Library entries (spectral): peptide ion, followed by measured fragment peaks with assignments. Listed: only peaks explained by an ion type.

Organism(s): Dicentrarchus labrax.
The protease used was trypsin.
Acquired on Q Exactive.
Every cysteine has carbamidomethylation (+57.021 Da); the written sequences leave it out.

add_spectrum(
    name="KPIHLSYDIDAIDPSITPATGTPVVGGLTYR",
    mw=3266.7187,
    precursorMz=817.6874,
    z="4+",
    data=[(1481.763,29,"b13"),(1388.755,27,"y14"),(1370.744,19,"y14-18"),(1366.737,16,"b12"),(1253.653,27,"b11"),(1220.664,10,"y12"),(1182.615,10,"b10"),(1119.624,11,"y11"),(1067.587,8,"b9"),(961.546,100,"y9"),(954.504,17,"b8"),(864.493,16,"y8"),(765.425,67,"y7"),(741.385,14,"b13^2"),(683.871,9,"b12^2"),(666.356,75,"y6"),(627.330,28,"b11^2"),(609.335,18,"y5"),(591.811,19,"b10^2"),(589.382,8,"b5"),(534.298,7,"b9^2"),(481.277,19,"y9^2"),(477.755,8,"b8^2"),(428.214,8,"internal PATGT"),(399.224,15,"internal PSIT"),(298.176,10,"internal PSI"),(280.165,10,"internal PSI-18"),(270.145,10,"internal TPA"),(252.134,8,"internal TPA-18"),(229.118,7,"internal DI")]
)
Certainty: confident, 99%

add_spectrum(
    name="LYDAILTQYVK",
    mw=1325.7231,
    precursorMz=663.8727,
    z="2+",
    data=[(1050.581,26,"y9"),(935.555,15,"y8"),(864.517,16,"y7"),(751.433,39,"y6"),(638.350,31,"y5"),(537.302,8,"y4"),(506.259,7,"internal LTQY"),(463.218,14,"b4"),(435.223,6,"a4"),(413.239,9,"internal DAIL"),(409.244,18,"y3"),(393.176,11,"internal TQY"),(392.181,36,"b3"),(350.134,18,"internal YDA"),(343.197,6,"internal LTQ"),(300.155,14,"internal DAI"),(279.097,11,"internal YD"),(277.154,18,"b2"),(249.159,75,"a2"),(246.181,6,"y2"),(230.113,7,"internal TQ"),(215.139,8,"internal LT"),(147.113,27,"y1"),(136.076,100,"Imm-Y"),(130.086,15,"y1-17"),(129.102,21,"y1-18"),(101.071,10,"Imm-Q")]
)
Certainty: probable, 90%